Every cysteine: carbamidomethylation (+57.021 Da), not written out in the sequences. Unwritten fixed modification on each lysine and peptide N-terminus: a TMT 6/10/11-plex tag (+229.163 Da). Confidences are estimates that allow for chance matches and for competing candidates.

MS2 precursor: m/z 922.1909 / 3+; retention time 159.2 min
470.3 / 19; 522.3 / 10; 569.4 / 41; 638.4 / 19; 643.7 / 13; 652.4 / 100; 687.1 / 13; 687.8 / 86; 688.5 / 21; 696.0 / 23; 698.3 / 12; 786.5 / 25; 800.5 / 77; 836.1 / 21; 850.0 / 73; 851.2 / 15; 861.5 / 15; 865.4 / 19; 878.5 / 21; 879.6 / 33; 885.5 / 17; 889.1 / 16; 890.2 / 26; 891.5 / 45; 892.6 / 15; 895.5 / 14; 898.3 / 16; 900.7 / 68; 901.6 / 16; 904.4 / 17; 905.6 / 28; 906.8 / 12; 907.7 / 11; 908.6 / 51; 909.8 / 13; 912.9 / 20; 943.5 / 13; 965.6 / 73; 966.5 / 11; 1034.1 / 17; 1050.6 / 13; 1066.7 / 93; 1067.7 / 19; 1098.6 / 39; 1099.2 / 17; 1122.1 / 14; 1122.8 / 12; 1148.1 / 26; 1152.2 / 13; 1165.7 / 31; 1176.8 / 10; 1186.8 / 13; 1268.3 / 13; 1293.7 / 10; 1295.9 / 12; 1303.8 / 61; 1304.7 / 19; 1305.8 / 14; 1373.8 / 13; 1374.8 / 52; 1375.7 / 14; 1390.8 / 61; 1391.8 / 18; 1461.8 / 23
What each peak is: 470.3 (y4); 569.4 (y5 +V); 698.3 (y6 +E); 908.6 (y8 +PI); 965.6 (y9 +G); 1066.7 (y10 +T); 1165.7 (y11 +V); 1293.7 (y12 +Q); 1390.8 (y13 +P); 696.0 (y13^2); 1461.8 (y14 +A); 895.5 (y17^2 +PTE); 943.5 (y18^2 +P); 1122.1 (y19^2 +K); 1186.8 (y20^2 +E); 522.3 (b2 +YE); 879.6 (b3 +K); 1303.8 (b7); 652.4 (b7^2); 1374.8 (b8 +A); 687.8 (b8^2); 800.5 (b10^2 +PQ); 850.0 (b11^2 +V); 900.7 (b12^2 +T); 1034.1 (b15^2 +GPI); 1098.6 (b16^2 +E); 1148.1 (b17^2 +V); 1295.9 (b20^2 +PVV); 638.4 (y12-18^2); 1373.8 (y13-17); 687.1 (y13-18^2); 861.5 (b3-18); 891.5 (b12-18^2 or y8-17); 966.5 (y9 13C); 1067.7 (y10 13C); 1304.7 (b7 13C); 1375.7 (b8 13C); 1391.8 (y13 13C)
Possible sequences:
- YEKPPTEAPQVTGPIEVPVVR	99%
Monoisotopic mass: 2763.5577 Da
Precursor error: -2.5 ppm
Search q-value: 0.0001
Stretches of unproven order: P5-E7, P14-I15, P18-V20

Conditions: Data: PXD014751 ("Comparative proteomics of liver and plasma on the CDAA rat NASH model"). This one is from Rattus norvegicus. Digestion was done with trypsin. The measurements used Orbitrap Fusion Lumos as the mass spectrometer and CID for fragmentation. Expect fragment mass errors of up to 0.5 m/z.